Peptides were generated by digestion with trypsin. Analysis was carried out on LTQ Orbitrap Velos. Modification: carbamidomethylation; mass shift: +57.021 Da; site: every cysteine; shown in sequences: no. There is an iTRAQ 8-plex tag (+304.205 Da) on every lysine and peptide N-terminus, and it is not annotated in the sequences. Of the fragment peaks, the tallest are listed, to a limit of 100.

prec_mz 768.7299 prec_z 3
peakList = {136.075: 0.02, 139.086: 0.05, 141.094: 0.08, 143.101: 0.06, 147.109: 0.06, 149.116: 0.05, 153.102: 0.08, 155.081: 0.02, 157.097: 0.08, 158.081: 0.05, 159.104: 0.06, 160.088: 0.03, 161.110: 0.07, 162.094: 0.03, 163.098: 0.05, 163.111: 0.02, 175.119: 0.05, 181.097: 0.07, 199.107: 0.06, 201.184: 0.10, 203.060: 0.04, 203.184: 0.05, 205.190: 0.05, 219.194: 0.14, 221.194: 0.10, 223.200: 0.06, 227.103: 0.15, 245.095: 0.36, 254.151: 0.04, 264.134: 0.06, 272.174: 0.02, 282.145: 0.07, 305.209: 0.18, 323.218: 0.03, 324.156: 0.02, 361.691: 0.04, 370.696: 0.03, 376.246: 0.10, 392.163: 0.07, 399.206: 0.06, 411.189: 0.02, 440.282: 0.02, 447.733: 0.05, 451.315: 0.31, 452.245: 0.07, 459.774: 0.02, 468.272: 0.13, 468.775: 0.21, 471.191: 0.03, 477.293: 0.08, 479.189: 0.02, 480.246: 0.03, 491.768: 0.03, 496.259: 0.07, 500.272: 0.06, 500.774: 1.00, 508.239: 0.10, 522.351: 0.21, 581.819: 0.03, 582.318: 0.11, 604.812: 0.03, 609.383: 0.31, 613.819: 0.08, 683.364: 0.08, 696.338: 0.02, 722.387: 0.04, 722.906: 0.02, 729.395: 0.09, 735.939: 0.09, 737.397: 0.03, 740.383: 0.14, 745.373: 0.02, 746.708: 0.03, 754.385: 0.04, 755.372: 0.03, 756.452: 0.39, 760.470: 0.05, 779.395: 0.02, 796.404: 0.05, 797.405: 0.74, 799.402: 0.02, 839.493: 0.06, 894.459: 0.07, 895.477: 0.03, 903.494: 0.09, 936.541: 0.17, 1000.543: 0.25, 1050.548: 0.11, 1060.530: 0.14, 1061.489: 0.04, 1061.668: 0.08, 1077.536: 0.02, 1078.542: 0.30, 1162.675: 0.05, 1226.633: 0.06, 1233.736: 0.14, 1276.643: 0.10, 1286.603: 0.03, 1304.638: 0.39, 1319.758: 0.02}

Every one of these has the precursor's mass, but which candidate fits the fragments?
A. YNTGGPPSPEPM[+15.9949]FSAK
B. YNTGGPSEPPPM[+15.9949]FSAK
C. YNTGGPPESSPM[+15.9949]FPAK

A: YNTGGPPSPEPM[+15.9949]FSAK. Ion matches (b and y): 19 for A, 16 for B and 9 for C.

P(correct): 99%
Peak annotations: 451.315 = y(1)+, 522.351 = y(2)+, 609.383 = y(3)+, 756.452 = y(4)+, 903.494 = y(5)+, 452.245 = y(5)++, 1000.543 = y(6)+, 500.774 = y(6)++, 1226.633 = y(8)+, 613.819 = y(8)++, 754.385 = y(11)++, 468.272 = b(1)+, 582.318 = b(2)+, 683.364 = b(3)+, 740.383 = b(4)+, 797.405 = b(5)+, 894.459 = b(6)+, 1078.542 = b(8)+, 1304.638 = b(10)+, 839.493 = y(5)-CH4SO+, 936.541 = y(6)-CH4SO+, 468.775 = y(6)-CH4SO++, 491.768 = y(6)-H2O++, 581.819 = y(8)-CH4SO++, 604.812 = y(8)-H2O++, 722.387 = y(11)-CH4SO++, 745.373 = y(11)-H2O++, 779.395 = b(5)-H2O+, 1060.530 = b(8)-H2O+, 440.282 = a(1)+, 1050.548 = a(8)+, 1276.643 = a(10)+, 155.081 = int(GP), 199.107 = int(PE-CO), 227.103 = int(PE), 245.095 = int(PM[+15.9949]), 264.134 = int(PPS-H2O), 282.145 = int(PPS), 324.156 = int(PEP), 392.163 = int(PM[+15.9949]F), 471.191 = int(PEPM[+15.9949]), 508.239 = int(PPSPE), 136.075 = imm(Y), 305.209 = cleaved tag